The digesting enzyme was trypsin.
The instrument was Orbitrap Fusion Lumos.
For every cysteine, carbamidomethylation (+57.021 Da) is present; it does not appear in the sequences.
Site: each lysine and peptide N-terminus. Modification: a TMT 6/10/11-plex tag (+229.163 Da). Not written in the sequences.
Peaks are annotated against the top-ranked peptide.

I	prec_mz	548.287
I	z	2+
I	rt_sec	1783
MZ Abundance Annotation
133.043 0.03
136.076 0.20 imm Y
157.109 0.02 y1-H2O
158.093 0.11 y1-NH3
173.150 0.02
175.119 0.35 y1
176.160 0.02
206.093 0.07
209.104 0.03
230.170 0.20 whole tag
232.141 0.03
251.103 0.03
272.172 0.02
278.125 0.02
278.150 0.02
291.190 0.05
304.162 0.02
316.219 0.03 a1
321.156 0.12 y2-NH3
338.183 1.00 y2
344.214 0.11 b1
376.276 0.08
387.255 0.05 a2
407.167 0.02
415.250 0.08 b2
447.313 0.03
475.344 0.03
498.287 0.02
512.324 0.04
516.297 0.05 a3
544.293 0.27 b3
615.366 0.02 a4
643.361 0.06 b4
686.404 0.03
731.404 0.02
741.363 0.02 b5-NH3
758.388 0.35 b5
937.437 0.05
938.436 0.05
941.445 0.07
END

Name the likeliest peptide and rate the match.
NAEVDYR
Confidence: 0.99
Other possibilities: none close

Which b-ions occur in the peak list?
b1, b2, b3, b4 and b5.

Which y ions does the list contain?
y1 and y2.

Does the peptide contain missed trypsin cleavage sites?
No missed cleavages.

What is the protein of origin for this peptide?
Cadherin-10 (Cdh10, P70408), residues 301 to 307.